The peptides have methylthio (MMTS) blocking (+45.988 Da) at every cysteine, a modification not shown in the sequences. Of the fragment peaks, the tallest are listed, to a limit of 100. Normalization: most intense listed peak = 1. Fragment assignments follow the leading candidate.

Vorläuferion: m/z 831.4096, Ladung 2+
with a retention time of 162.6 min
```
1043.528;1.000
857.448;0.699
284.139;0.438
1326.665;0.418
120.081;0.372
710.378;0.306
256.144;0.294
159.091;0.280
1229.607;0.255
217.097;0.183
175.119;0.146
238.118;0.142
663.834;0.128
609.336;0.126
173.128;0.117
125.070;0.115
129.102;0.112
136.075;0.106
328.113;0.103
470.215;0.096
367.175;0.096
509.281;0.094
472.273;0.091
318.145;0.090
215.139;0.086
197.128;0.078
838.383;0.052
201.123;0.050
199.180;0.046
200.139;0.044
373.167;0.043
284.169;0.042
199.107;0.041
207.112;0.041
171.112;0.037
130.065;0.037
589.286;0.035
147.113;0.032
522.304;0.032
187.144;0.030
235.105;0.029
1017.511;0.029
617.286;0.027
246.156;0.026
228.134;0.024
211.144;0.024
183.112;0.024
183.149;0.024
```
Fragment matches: 175.119 is y1 +R; 246.156 is y2 +A; 522.304 is y4 +LY; 609.336 is y5 +S; 710.378 is y6 +T; 857.448 is y7 +F; 1043.528 is y8 +W; 1229.607 is y9 +W; 1326.665 is y10 +P; 663.834 is y10++; 235.105 is b2 +FS; 217.097 is b2-H2O; 318.145 is b3-H2O; 207.112 is a2; 171.112 is int TP-CO; 173.128 is int SL-CO; 183.112 is int SL-H2O; 199.107 is int TP; 201.123 is int SL; 256.144 is int PW-CO; 284.139 is int PW; 373.167 is int WW; 470.215 is int PWW; 617.286 is int PWWF; 120.081 is imm F; 136.075 is imm Y; 159.091 is imm W
Candidate peptides: {"FSTPWWFTSLYAR": "99%"}
Modified residues: none
Molecular formula: C83H108N18O19
Calculated mass: 1660.8038 Da
Precursor error: +0.5 ppm
Cleavages seen: 10 of 12
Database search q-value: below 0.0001
From protein: DER1-like family member protein 1 (DFM1, Q12743)
Residues: 244-256
Taxon: Saccharomyces cerevisiae
Residues the ladder does not order: F1-S2, L10-Y11

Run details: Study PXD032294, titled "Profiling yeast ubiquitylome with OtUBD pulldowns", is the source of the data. The material is from Saccharomyces cerevisiae. Conditions of this sample: material: whole cell lysate, affinity pulldown eluate; medium: YPD; time: mid-exponential phase. The protein sample was treated with trypsin for digestion. Recorded on Q Exactive.